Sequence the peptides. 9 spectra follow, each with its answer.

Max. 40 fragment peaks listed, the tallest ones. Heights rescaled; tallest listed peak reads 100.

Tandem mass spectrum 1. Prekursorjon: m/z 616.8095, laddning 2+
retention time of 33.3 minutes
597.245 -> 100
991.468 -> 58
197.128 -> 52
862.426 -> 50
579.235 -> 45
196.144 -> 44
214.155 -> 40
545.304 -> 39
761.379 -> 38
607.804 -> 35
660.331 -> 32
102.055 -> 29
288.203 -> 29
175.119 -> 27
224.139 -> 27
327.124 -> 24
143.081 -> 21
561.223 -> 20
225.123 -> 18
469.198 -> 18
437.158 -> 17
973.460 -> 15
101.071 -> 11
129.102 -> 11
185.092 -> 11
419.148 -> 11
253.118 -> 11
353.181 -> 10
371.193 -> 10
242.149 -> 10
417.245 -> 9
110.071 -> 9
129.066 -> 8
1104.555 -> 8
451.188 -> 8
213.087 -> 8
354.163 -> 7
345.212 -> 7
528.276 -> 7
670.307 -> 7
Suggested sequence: QLETTDQELR
Match confidence: 99%
Formula: C50H85N15O21
Protein: LD40944p (anon-WO0140519.201, Q7K4G8)
Assigned peaks: a1 = 101.071; E immonium = 102.055; y1 = 175.119; a2 = 214.155; b2-H2O = 224.139; b2-NH3 = 225.123; b2 = 242.149; y2 = 288.203; b3-H2O = 353.181; b3-NH3 = 354.163; b3 = 371.193; y3 = 417.245; y4-NH3 = 528.276; y4 = 545.304; parent-H2O^2 = 607.804; y5 = 660.331; b6-H2O = 670.307; y6 = 761.379; y7 = 862.426; y8-H2O = 973.460; y8 = 991.468; y9 = 1104.555

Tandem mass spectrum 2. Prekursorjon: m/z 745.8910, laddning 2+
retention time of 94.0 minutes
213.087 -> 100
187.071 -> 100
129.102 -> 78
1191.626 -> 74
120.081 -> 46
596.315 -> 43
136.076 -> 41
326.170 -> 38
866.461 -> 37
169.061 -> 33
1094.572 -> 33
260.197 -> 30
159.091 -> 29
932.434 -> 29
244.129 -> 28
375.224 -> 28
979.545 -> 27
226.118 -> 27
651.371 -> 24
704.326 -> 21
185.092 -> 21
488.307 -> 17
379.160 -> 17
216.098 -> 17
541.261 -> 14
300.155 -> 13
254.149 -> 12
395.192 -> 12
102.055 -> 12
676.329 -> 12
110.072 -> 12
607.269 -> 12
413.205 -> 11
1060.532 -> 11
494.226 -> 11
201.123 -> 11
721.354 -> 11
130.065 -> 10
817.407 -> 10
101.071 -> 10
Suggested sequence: EGLPDLSQYLDKL
Match confidence: 99%
Formula: C67H107N15O23
Protein: Eukaryotic translation elongation factor 2 (eEF2, P13060)
Assigned peaks: Q immonium = 101.071; a1 = 102.055; Y immonium = 136.076; b2-H2O = 169.061; internal PD-CO = 185.092; b2 = 187.071; internal LS = 201.123; internal PD = 213.087; internal SQ = 216.098; internal DK = 244.129; y2 = 260.197; b3 = 300.155; internal LPD = 326.170; y3 = 375.224; internal SQY = 379.160; internal PDLS = 413.205; y4 = 488.307; b5-H2O = 494.226; internal PDLSQ = 541.261; y10^2 = 596.315; y5 = 651.371; internal PDLSQY = 704.326; y7 = 866.461; y8 = 979.545; y9 = 1094.572; y10 = 1191.626

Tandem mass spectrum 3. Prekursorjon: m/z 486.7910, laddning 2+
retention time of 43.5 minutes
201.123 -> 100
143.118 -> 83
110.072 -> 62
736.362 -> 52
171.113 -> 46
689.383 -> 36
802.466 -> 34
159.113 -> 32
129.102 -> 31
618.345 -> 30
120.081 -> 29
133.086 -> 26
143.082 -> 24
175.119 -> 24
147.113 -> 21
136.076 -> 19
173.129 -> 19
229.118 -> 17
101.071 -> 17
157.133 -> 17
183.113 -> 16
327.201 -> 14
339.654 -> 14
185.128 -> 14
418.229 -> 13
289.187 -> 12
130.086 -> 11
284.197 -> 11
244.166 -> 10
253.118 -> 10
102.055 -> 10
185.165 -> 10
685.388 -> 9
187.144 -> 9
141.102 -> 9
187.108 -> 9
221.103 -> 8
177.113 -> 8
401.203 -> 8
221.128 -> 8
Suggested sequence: AVLASIEAAK
Match confidence: 99%
Formula: C43H77N11O14
Assigned peaks: E immonium = 102.055; y1-H2O = 129.102; y1-NH3 = 130.086; internal AA = 143.082; a2 = 143.118; y1 = 147.113; internal LA-CO = 157.133; b2 = 171.113; internal LA = 185.128; y2-NH3 = 201.123; b3 = 284.197; y3 = 289.187; y4-NH3 = 401.203; y4 = 418.229; y6 = 618.345; y7 = 689.383; y8 = 802.466

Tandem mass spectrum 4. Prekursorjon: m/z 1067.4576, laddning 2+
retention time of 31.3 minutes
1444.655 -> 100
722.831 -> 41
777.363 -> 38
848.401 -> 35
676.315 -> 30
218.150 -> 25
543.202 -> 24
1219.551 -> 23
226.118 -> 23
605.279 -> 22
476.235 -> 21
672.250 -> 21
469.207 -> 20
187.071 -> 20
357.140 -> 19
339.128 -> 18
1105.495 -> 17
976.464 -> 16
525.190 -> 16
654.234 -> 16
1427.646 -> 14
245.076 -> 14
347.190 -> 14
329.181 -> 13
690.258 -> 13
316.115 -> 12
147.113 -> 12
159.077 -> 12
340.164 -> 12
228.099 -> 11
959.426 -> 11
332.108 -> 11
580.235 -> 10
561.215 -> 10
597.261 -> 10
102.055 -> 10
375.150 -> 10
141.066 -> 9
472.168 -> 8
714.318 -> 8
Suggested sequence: ADESGTEPQNEQATAEEEAK
Match confidence: 99%
Formula: C84H132N24O41
Protein: LD07162p (vig, Q9V426)
Assigned peaks: E immonium = 102.055; y1 = 147.113; a2 = 159.077; b2 = 187.071; y2 = 218.150; internal PQ = 226.118; internal DE = 245.076; b3 = 316.115; y3-H2O = 329.181; internal DES = 332.108; internal PQN = 340.164; y3 = 347.190; internal ESGT = 375.150; internal EPQN = 469.207; y4 = 476.235; b6-H2O = 543.202; b6 = 561.215; internal PQNEQ = 597.261; y5 = 605.279; b7-H2O = 672.250; y6 = 676.315; b7 = 690.258; y13-NH3^2 = 714.318; y13^2 = 722.831; y7 = 777.363; y8 = 848.401; y9-NH3 = 959.426; y9 = 976.464; y10 = 1105.495; y11 = 1219.551; y13 = 1444.655

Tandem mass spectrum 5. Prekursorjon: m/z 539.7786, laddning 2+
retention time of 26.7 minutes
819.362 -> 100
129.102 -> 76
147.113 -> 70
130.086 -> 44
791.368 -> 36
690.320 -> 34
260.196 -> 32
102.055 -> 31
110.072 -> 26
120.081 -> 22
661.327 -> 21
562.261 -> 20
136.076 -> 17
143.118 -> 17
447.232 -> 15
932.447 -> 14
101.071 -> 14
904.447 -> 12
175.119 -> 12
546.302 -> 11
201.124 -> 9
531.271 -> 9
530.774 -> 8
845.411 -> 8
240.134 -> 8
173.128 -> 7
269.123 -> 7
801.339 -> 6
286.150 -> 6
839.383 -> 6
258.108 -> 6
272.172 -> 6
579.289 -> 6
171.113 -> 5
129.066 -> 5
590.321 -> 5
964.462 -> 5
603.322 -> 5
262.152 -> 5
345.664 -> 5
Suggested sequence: ERFEQEIK
Match confidence: 99%
Formula: C47H75N13O16
Assigned peaks: Q immonium = 101.071; a1 = 102.055; F immonium = 120.081; y1-H2O = 129.102; y1-NH3 = 130.086; y1 = 147.113; internal EQ = 258.108; y2 = 260.196; b2-NH3 = 269.123; b2 = 286.150; b5^2 = 345.664; parent-H2O^2 = 530.774; parent-NH3^2 = 531.271; b4 = 562.261; b5 = 690.320; a6 = 791.368; b6 = 819.362; a7 = 904.447; b7 = 932.447

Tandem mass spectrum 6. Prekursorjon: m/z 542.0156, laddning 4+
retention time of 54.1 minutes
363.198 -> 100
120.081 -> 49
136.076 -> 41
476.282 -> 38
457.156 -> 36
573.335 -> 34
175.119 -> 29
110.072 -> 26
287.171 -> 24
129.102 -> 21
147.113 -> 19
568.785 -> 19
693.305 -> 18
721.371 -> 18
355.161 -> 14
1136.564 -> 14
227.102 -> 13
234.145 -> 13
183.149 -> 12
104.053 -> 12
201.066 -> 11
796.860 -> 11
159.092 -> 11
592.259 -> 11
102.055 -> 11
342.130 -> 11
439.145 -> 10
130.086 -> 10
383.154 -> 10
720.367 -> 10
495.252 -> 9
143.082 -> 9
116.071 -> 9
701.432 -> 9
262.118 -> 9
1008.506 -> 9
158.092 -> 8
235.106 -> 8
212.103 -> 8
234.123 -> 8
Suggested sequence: FPNYLHHVQPEDDPLSTR
Match confidence: 90%
Formula: C97H141N27O30
Protein: RNA-binding protein spenito (nito, Q7KMJ6)
Assigned peaks: E immonium = 102.055; H immonium = 110.072; F immonium = 120.081; Y immonium = 136.076; y1-NH3 = 158.092; y1 = 175.119; internal PN = 212.103; internal PE = 227.102; y5^2 = 287.171; internal PED = 342.130; internal QPE = 355.161; y3 = 363.198; internal PEDD = 457.156; y4 = 476.282; b9^2 = 568.785; y5 = 573.335; b13^2 = 796.860; b8 = 1008.506; b9 = 1136.564

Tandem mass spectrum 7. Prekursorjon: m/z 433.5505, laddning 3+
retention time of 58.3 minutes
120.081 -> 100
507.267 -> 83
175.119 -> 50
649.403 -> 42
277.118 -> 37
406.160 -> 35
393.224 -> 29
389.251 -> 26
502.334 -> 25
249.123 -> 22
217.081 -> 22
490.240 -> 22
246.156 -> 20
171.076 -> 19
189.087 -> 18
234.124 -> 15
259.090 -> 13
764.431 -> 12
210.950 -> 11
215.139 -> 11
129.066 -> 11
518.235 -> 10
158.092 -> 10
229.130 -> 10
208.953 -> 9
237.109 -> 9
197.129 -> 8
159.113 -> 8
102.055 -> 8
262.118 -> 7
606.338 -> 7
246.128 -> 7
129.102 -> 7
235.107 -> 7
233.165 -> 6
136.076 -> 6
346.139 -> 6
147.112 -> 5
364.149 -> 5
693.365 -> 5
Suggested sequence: FEEISSVNFAR
Match confidence: 99%
Formula: C58H87N15O19
Protein: FACT complex subunit Ssrp1 (Ssrp, Q05344)
Assigned peaks: E immonium = 102.055; F immonium = 120.081; y1-NH3 = 158.092; y1 = 175.119; y2-NH3 = 229.130; internal NF-CO = 234.124; y2 = 246.156; a2 = 249.123; internal EE = 259.090; internal NF = 262.118; b2 = 277.118; y3 = 393.224; b3 = 406.160; y4-NH3 = 490.240; y4 = 507.267; y5 = 606.338; y6 = 693.365

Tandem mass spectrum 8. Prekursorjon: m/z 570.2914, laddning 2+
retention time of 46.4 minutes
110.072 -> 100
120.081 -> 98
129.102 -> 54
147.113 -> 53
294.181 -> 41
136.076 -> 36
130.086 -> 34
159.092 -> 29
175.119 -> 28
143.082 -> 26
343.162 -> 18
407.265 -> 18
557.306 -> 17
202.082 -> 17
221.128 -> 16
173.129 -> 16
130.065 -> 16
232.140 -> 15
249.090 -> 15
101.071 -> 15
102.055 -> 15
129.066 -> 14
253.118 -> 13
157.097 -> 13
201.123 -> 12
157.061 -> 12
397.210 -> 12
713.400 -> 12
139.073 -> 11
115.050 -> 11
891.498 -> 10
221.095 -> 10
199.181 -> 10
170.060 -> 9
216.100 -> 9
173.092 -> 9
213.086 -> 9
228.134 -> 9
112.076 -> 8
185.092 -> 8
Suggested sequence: M[Oxidation]TEQNIIFK
Match confidence: 99%
Formula: C50H82N12O16S
Protein: FACT complex subunit Ssrp1 (Ssrp, Q05344)
Assigned peaks: Q immonium = 101.071; E immonium = 102.055; F immonium = 120.081; y1-H2O = 129.102; y1-NH3 = 130.086; y1 = 147.113; b2-CH4SO = 185.092; a2 = 221.095; b2 = 249.090; y2 = 294.181; y3 = 407.265; y7 = 891.498

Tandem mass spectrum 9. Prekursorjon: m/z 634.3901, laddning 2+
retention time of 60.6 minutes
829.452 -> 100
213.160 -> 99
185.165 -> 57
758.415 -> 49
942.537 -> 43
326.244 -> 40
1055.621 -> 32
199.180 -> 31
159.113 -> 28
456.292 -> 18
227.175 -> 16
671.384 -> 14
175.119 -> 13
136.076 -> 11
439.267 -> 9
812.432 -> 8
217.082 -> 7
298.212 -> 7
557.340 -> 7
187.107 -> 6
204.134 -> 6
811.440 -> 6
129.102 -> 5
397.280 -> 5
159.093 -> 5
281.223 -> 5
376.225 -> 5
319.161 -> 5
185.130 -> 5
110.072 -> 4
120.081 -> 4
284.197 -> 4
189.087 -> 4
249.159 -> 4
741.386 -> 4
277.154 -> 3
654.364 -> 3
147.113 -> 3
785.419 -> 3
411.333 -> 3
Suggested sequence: LVLIASNTPALR
Match confidence: 99%
Formula: C57H102N16O16
Assigned peaks: y1 = 175.119; internal IA = 185.130; a2 = 185.165; internal LI-CO = 199.180; b2 = 213.160; internal LI = 227.175; internal LIA = 298.212; b3 = 326.244; internal VLIA = 397.280; y4-NH3 = 439.267; y4 = 456.292; y5 = 557.340; y6 = 671.384; y7-NH3 = 741.386; y7 = 758.415; y8-H2O = 811.440; y8-NH3 = 812.432; y8 = 829.452; y9 = 942.537; y10 = 1055.621

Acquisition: The sample is from Drosophila melanogaster. The protein sample was treated with trypsin for digestion. Acquired on Q Exactive with HCD.